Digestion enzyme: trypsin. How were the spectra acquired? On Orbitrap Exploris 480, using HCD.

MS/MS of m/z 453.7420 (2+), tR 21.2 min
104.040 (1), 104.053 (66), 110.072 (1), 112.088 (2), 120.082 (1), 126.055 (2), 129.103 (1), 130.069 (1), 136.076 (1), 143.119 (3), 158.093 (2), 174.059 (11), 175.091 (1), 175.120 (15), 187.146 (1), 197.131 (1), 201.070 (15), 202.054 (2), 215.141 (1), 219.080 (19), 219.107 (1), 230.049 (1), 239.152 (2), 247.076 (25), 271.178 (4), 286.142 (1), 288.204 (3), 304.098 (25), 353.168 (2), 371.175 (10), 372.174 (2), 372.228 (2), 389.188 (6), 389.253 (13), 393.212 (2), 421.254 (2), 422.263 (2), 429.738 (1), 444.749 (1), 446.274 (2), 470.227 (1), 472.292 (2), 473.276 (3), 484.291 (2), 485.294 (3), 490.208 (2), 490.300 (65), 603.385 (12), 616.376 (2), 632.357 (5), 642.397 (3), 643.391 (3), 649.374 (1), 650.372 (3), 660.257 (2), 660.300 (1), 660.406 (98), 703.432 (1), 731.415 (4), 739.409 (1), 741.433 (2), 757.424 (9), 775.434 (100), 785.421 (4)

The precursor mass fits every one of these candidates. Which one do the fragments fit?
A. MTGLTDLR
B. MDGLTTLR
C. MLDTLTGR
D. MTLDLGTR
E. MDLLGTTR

B, sequence MDGLTTLR.

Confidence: very high, 99%
Annotated peaks: y1 at 175.12 | y2 at 288.20 | y3 at 389.25 | y4 at 490.30 | y5 at 603.39 | y6 at 660.41 | y7 at 775.43 | b2 at 247.08 | b3 at 304.10 | y1-NH3 at 158.09 | y2-NH3 at 271.18 | y3-NH3 at 372.23 | y4-H2O at 472.29 | y4-NH3 at 473.28 | y6-H2O at 642.40 | y7-H2O at 757.42 | a2 at 219.08 | int(LT-CO) at 187.15 | int(LT-H2O) at 197.13 | int(LT) at 215.14 | int(DGL) at 286.14 | imm(M) at 104.05 | imm(R-NH3) at 112.09